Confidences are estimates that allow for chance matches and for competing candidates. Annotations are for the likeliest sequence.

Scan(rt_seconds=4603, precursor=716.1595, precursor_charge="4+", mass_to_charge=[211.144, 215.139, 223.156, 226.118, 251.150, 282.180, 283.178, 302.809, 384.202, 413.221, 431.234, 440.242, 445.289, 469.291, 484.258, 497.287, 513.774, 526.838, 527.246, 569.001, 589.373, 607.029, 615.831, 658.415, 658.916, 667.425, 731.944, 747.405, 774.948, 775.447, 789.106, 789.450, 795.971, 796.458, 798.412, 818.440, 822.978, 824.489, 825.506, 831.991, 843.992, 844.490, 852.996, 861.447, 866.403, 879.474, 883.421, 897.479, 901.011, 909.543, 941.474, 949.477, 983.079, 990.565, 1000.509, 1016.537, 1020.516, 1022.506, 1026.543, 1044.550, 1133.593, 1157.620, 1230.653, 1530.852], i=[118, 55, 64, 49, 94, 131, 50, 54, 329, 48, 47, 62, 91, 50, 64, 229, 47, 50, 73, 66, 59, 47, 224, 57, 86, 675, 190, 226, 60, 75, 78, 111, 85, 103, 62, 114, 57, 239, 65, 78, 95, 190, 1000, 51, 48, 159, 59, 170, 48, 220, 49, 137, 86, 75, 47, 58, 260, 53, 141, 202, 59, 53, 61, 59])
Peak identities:
852.996: y15(2+)
667.425: y11(2+)
384.202: b3
824.489: y14(2+)
497.287: b4
909.543: y16(2+)
1044.550: b9
731.944: y12(2+)
844.490: y15-NH3(2+)
897.479: b8
879.474: b8-H2O
1026.543: b9-H2O
282.180: PAL internal
211.144: LP internal
843.992: y15-H2O(2+)
251.150: HL internal
445.289: y11(3+)
658.916: y11-NH3(2+)
983.079: y17(2+)
795.971: y13(2+)
789.106: y21(3+)
569.001: y15(3+)
825.506: y6-NH3
223.156: HL-CO internal
440.242: b8-H2O(2+)
658.415: y11-H2O(2+)
1157.620: b10
526.838: y8(2+)
469.291: a4
901.011: y16-NH3(2+)
513.774: b9-H2O(2+)
Best candidate: VFHLPTTTFIGGQEPALPLREIIRR (confidence 0.90)
Formula: C132H213N37O34; Calculated mass: 2860.6076 Da; Error: +0.5 ppm; Source protein: 2-oxoglutarate dehydrogenase complex component E1 (Ogdh, Q60597); Location: 185-209; Taxon: Mus musculus; Order taken from the database: V1-H3, P5-T8, P15-L17, P18-R25

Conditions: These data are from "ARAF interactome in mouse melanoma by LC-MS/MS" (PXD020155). The sample was prepared from Mus musculus. Enzymatic digestion was performed using trypsin. Note that the data were acquired on Q Exactive HF-X with HCD fragmentation.